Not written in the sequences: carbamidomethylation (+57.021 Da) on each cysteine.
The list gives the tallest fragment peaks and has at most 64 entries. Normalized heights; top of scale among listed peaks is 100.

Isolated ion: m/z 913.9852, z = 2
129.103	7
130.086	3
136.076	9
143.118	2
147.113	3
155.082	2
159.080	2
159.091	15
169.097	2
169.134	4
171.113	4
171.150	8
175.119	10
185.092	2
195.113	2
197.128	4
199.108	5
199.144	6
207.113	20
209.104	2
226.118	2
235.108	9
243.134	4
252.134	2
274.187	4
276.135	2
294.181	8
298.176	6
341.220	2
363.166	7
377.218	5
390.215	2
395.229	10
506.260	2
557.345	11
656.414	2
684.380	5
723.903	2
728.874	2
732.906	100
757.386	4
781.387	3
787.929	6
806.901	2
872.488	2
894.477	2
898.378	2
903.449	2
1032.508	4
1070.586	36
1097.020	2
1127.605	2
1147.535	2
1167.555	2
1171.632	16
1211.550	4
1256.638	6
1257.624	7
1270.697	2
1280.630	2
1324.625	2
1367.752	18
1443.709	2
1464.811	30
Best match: SFQPPVTPTSEVPTALR (0.99)
Elemental formula: C82H131N21O26 | Bonds covered: 10 of 16 | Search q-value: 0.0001 | Protein: 2OG-Fe dioxygenase family protein (MXAN_6813, Q1CXE3) | Location: 2-18 | Measured neutral mass: 1825.956 Da | Order not fixed by the main ion series: S1-F2, P8-T9, S10-E11, P13-L16
Peaks accounted for: y1 175.119, y5 557.345, y6 656.414, y8 872.488, y10 1070.586, y11 1171.632, y12 1270.697, y13 1367.752, y13^2 684.380, y14 1464.811, y14^2 732.906, b2 235.108, b3 363.166, b7 757.386, y14-H2O^2 723.903, y15-H2O^2 787.929, a2 207.113, int PV-CO 169.134, int TP-CO 171.113, int PP 195.113, int PV 197.128, int TP 199.108, int QP 226.118, int FQ 276.135, int PPV 294.181, int PVT 298.176, int PPVT 395.229

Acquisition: Species: Myxococcus xanthus DK 1622. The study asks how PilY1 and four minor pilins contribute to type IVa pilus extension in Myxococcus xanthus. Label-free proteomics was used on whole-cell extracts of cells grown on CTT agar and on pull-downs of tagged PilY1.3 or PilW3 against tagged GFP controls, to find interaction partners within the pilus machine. The sample: strain: DK1622 derivative. Proteins were digested with trypsin. The peptides were measured on Q Exactive.